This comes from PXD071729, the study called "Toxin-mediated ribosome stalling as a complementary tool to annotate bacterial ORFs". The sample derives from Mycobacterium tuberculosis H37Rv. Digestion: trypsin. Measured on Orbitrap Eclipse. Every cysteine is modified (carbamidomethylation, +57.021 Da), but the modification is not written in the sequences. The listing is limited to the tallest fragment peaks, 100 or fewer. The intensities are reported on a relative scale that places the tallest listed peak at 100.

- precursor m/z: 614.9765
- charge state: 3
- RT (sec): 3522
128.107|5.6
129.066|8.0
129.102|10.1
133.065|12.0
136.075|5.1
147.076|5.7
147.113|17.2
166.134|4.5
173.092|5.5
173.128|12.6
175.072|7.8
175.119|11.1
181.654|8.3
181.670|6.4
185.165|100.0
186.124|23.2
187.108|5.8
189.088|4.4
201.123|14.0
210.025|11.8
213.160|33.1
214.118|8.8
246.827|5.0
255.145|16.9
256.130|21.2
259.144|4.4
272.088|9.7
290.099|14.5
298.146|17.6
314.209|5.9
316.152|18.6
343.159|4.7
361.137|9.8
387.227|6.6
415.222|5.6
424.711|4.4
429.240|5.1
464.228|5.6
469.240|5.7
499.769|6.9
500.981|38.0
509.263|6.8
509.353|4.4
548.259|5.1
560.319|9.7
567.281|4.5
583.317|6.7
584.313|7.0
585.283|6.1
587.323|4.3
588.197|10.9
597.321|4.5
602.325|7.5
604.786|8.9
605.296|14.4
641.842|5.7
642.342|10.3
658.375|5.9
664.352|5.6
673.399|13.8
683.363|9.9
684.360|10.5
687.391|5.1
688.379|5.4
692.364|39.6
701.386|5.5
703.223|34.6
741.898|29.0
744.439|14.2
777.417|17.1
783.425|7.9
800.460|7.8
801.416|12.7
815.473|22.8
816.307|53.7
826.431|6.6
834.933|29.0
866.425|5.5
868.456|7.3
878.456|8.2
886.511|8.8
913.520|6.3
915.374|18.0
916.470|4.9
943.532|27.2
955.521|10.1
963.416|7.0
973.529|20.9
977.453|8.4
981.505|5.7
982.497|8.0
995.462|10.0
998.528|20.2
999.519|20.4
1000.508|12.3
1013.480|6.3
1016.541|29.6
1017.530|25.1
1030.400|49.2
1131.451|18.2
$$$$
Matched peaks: 692.364 y12²⁺ | 834.933 y15²⁺ | 741.898 y13²⁺ | 777.417 y14²⁺ | 290.099 b3 | 801.416 y7 | 175.119 y1 | 995.462 y9-H2O | 683.363 y12-H2O²⁺ | 361.137 b4 | 272.088 b3-H2O | 878.456 y16²⁺ | 175.072 b2 | 826.431 y15-NH3²⁺ | 1013.480 y9 | 147.076 a2 | 641.842 y11²⁺ | 464.228 y4 | 664.352 y6 | 259.144 y2-NH3
Rank 1: SSDAVTLRPDHSLGMTR (99%)
Theoretical neutral mass: 1841.9054 Da
Error: +1.2 ppm
Share of listed intensity explained: 19%
Backbone bonds with an ion: 11 of 16
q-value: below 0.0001
Protein: peptide-methionine (R)-S-oxide reductase (msrB, I6YA00)
Residues: 77-93
Taxon: Mycobacterium tuberculosis
Observed mass: 1841.908 Da
Stretches of unproven order: L7-R8, P9-D10, S12-L13, G14-T16
Another precursor seems to contribute: TSVGAAAISVAQR, 2+, precursor 615.84. Ions: 189.088 b2 | 560.319 y5 | 673.399 y6 | 744.439 y7 | 815.473 y8 | 886.511 y9 | 943.532 y10